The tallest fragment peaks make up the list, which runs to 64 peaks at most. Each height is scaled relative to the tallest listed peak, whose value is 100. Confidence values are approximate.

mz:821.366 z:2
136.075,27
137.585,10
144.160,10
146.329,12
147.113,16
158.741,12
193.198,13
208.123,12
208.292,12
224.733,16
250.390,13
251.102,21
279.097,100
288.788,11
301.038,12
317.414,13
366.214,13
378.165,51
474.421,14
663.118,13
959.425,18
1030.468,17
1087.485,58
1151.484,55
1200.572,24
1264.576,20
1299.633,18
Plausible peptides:
1. YDVLGADDQEM[+15.9949]ELK: strong
Modified residues: oxidation on M11
Formula: C69H108N16O28S
Calculated monoisotopic mass: 1640.7240 Da
Bond coverage: 4 of 13
Peak labels: 136.075 imm Y; 147.113 y1; 251.102 a2; 279.097 b2; 378.165 b3; 959.425 y8-CH4SO; 1030.468 y9-CH4SO; 1087.485 y10-CH4SO; 1151.484 y10; 1200.572 y11-CH4SO; 1264.576 y11; 1299.633 y12-CH4SO

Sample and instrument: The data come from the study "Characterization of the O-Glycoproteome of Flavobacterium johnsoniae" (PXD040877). The origin of the sample is Flavobacterium johnsoniae UW101. Conditions of this sample: strain: UW101; extract: SDS-PAGE gel bands, trypsin digest. Peptides were generated by digestion with trypsin. The measurements were made on Orbitrap Fusion Lumos.